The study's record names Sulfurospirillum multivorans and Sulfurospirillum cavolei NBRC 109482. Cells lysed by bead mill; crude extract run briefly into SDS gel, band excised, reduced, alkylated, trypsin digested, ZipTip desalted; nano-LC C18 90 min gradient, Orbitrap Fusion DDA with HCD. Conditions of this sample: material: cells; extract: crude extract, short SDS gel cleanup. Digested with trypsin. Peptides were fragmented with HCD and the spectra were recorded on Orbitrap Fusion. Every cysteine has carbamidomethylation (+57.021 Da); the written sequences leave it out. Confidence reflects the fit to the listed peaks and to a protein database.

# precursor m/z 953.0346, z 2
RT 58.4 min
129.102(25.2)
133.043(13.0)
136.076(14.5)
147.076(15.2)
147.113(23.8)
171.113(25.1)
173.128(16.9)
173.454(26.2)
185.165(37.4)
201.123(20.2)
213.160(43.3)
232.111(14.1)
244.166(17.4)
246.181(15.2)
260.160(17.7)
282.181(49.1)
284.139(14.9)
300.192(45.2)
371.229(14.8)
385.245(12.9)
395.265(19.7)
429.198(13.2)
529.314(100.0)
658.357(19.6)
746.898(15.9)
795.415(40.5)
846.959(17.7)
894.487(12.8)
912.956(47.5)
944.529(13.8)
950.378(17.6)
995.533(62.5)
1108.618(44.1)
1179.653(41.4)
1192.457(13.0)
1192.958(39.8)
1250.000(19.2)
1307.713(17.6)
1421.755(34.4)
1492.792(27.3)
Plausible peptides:
#1 VLSIANQAITVHEPWVK (99%)
Modifications: none; Molecular formula: C88H141N23O24; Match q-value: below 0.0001; Source protein: Methionine--tRNA ligase (metG, A0AA86AME8); Position in protein: 415-431; Protein's organism: Sulfurospirillum multivorans; Precursor neutral mass: 1904.055 Da
Peaks accounted for:
* 147.113 = y1
* 246.181 = y2
* 529.314 = y4
* 658.357 = y5
* 795.415 = y6
* 894.487 = y7
* 995.533 = y8
* 1108.618 = y9
* 1179.653 = y10
* 1307.713 = y11
* 1421.755 = y12
* 1492.792 = y13
* 746.898 = y13(2+)
* 846.959 = y15(2+)
* 213.160 = b2
* 300.192 = b3
* 129.102 = y1-H2O
* 282.181 = b3-H2O
* 395.265 = b4-H2O
* 185.165 = a2
* 944.529 = p-NH3(2+)
* 173.128 = internal LS-CO
* 201.123 = internal LS
* 284.139 = internal PW
* 385.245 = internal LSIA